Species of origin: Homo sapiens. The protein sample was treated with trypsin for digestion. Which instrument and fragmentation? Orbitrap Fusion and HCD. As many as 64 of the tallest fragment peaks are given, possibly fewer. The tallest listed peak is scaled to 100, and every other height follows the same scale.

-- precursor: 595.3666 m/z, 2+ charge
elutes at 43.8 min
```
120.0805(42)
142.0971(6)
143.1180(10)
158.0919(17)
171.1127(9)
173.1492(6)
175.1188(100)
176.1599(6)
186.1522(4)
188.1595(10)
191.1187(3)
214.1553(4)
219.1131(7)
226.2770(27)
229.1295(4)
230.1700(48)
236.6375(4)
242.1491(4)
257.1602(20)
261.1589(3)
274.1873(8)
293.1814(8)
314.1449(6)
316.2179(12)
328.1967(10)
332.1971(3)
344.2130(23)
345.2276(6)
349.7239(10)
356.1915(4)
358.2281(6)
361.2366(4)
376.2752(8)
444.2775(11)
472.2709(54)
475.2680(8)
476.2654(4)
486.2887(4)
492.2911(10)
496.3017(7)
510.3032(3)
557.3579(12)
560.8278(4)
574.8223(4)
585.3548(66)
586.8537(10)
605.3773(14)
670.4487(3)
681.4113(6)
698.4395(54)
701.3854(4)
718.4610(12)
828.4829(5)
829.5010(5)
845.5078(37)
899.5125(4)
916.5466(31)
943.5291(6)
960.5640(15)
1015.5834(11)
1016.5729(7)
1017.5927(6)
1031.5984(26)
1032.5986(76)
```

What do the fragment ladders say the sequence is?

Precursor: m/z 595.3666; charge: 2+; neutral mass: 1188.719 Da.

Here is the y series, read from the C-terminus and starting from water plus a proton (19.018):
y1 175.1188: +156.1010 = R
y2 274.1873: +99.0685 = V
y3 345.2276: +71.0403 = A
y4 492.2911: +147.0635 = F
y5 605.3773: +113.0862 = L/I
y6 718.4610: +113.0837 = L/I
End of the y ladder to MH+: 471.26 = a gap that could be N + Q, after taking off the terminal +229.16

b series, reading in from the N-terminus, initial value a proton (1.007):
b1 344.2130: +343.2057 = N with the terminal +229.16
b2 472.2709: +128.0579 = Q
b3 585.3548: +113.0839 = L/I
b4 698.4395: +113.0847 = L/I
b5 845.5078: +147.0683 = F
b6 916.5466: +71.0388 = A
How far from the last b ion to MH+ minus water? 255.17 = a gap that could be R + V

We match the spectrum to [TMT6plex]-NQIIFAVR, calculated mass 1188.718 Da. Telling L from I takes more than these masses.

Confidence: confident, 99%
Annotation: 175.1188 is y1, 274.1873 is y2, 345.2276 is y3, 492.2911 is y4, 605.3773 is y5, 718.4610 is y6, 344.2130 is b1, 472.2709 is b2, 585.3548 is b3, 698.4395 is b4, 845.5078 is b5, 916.5466 is b6, 158.0919 is y1-NH3, 257.1602 is y2-NH3, 328.1967 is y3-NH3, 475.2680 is y4-NH3, 681.4113 is b4-NH3, 828.4829 is b5-NH3, 899.5125 is b6-NH3, 316.2179 is a1, 444.2775 is a2, 557.3579 is a3, 670.4487 is a4, 586.8537 is prec-NH3²⁺, 143.1180 is internal AV-CO, 171.1127 is internal AV, 191.1187 is internal FA-CO, 214.1553 is internal QI-CO, 219.1131 is internal FA, 242.1491 is internal QI, 261.1589 is internal IF, 332.1971 is internal IFA, 120.0805 is imm(F), 230.1700 is whole tag